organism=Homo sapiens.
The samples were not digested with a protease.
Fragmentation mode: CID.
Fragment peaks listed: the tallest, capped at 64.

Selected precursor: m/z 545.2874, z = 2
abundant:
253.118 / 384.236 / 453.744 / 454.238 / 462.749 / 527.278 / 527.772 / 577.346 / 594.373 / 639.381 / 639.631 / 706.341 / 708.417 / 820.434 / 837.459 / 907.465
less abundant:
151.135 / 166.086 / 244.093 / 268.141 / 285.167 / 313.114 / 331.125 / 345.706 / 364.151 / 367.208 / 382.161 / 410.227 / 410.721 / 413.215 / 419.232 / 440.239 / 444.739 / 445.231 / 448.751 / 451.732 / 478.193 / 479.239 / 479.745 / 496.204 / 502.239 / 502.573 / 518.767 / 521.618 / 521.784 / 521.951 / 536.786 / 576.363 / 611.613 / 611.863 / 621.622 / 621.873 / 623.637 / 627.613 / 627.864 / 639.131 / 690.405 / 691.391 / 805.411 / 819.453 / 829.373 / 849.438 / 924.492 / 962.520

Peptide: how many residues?
9 amino acid residues.

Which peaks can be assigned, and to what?
y1 = 166.09 | internal-NE = 244.09 | y2 = 253.12 | b2-NH3 = 268.14 | b2 = 285.17 | internal-NES-H2O = 313.11 | internal-NES = 331.13 | b6-H2O++ = 345.71 | y3-H2O = 364.15 | b3-NH3 = 367.21 | y3 = 382.16 | b3 = 384.24 | b7-H2O++ = 410.23 | b7-NH3++ = 410.72 | b7++ = 419.23 | b8-H2O++ = 453.74 | b8-NH3++ = 454.24 | b8++ = 462.75 | y4-H2O = 478.19 | y4 = 496.20 | b5-H2O = 576.36 | b5-NH3 = 577.35 | b5 = 594.37 | b6-H2O = 690.41 | b6-NH3 = 691.39 | y6 = 706.34 | b6 = 708.42 | y7 = 805.41 | b7-H2O = 819.45 | b7-NH3 = 820.43 | b7 = 837.46 | b8-NH3 = 907.47 | b8 = 924.49

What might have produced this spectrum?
{"QRVPINESF": "firm, 99%"}

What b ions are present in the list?
b2, b3, b5, b6, b7 and b8.

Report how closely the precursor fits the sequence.
-1.1 ppm, based on a calculated m/z of 545.2880.